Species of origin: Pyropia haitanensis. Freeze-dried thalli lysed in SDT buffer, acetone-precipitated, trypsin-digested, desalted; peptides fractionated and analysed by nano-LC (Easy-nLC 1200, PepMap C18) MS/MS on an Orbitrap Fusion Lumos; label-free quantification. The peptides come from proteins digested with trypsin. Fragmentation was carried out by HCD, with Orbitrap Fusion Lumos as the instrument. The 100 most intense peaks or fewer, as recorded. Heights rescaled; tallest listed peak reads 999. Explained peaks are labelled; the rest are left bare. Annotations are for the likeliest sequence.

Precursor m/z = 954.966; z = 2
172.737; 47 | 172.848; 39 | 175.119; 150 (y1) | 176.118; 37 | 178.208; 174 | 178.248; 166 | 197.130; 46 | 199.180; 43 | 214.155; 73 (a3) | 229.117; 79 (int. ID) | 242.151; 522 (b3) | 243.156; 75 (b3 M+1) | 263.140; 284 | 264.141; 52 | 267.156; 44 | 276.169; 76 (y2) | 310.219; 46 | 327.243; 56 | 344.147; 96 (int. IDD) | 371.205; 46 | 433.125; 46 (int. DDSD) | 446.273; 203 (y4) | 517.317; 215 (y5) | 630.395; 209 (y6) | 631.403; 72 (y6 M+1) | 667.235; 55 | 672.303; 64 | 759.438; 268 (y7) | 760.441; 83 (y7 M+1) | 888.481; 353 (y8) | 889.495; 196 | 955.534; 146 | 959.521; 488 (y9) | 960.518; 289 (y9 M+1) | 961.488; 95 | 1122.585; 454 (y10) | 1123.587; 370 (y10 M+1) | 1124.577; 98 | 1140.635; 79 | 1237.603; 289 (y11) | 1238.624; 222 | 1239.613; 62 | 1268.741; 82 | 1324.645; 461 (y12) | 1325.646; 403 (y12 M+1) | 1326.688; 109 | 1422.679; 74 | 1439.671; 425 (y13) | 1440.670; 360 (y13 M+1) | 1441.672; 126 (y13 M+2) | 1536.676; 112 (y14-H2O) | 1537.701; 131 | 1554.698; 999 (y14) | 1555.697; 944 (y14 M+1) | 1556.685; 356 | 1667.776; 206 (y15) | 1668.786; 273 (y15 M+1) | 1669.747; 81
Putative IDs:
  AGIIDDSDYAEELAGLTR - 99%
Modifications: none; Molecular formula: C81H129N21O32; Monoisotopic mass: 1907.9113 Da; Bond coverage: 14 of 17; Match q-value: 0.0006